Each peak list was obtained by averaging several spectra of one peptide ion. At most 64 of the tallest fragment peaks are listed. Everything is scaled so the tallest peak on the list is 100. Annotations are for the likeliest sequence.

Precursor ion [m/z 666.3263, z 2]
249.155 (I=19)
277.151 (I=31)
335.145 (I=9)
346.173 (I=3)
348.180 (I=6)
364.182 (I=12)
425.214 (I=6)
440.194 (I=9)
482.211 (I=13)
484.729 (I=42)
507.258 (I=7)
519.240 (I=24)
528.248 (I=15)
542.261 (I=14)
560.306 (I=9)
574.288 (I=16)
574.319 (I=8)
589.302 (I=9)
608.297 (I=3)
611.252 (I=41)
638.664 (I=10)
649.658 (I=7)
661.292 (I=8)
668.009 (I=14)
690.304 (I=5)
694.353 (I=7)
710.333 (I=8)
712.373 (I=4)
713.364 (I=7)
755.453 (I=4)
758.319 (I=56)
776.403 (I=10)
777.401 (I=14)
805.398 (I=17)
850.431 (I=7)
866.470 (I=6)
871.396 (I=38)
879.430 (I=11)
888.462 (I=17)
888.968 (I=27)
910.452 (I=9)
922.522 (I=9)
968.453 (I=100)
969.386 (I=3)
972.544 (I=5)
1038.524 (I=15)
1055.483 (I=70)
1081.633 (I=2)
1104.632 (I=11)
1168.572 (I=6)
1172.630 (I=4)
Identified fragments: y7 968.453, y8 1055.483, y5 758.319, y7^2+ 484.729, y4 611.252, y6 871.396, b2 277.151, y8-H2O^2+ 519.240, a2 249.155, y8^2+ 528.248, y3 482.211, b3 364.182, y2 335.145, b5 574.319, b7 850.431, y9 1168.572, b3-H2O 346.173
Leading candidate: YLSPLFEFC[+57.0215]R
Assignment confidence: 99%
Modified residues: carbamidomethylation on C9; Formula: C63H90N14O16S; Monoisotopic mass: 1330.6380 Da; Order not fixed by the main ion series: C9-R10

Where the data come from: Sampled organism(s): Zea mays. Fragmented using CID.